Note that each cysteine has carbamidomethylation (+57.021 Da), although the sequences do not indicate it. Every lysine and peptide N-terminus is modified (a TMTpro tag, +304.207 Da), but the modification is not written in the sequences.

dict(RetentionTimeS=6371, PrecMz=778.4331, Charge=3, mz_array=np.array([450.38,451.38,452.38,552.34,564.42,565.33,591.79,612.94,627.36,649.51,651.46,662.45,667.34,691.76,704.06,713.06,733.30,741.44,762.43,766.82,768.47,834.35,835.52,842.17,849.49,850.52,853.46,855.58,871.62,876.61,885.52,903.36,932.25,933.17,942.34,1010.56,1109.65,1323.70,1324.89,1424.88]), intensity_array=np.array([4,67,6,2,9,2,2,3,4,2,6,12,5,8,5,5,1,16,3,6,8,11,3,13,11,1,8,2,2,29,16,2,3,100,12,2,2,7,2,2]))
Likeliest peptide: FLGNLPYDVTEESIK
Conf.: very high
Mods: only the fixed ones
Formula: C95[13C]14H171N19[15N]4O32
Theoretical neutral mass: 2332.2812 Da
Cleavages seen: 6 of 14
Protein: Eukaryotic translation initiation factor 4B (EIF4B, P23588)
Protein positions: 99-113
Protein's organism: Homo sapiens
Observed mass: 2332.277 Da
Specificity: one end was not made by the enzyme
Order not fixed by the main ion series: F1-L5, P6-V9
Marked peaks:
451.38 y1
564.42 y2
651.46 y3
1010.56 y6
849.49 b5
1323.70 b9
662.45 b9(2+)
1424.88 b10
713.06 b10(2+)
842.17 b12(2+)
942.34 b14(2+)
762.43 y4-H2O
704.06 b10-H2O(2+)
768.47 b11-H2O(2+)
933.17 b14-H2O(2+)
876.61 b13-H2O(2+) or y13-NH3(2+)
850.52 b5 13C
1324.89 b9 13C

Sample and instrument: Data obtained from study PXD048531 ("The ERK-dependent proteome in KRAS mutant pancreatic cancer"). The origin of the sample is Homo sapiens. Protease used: trypsin. Acquisition details: instrument Orbitrap Fusion Lumos, fragmentation CID. Low-resolution MS/MS; allow 0.5 m/z on fragment masses.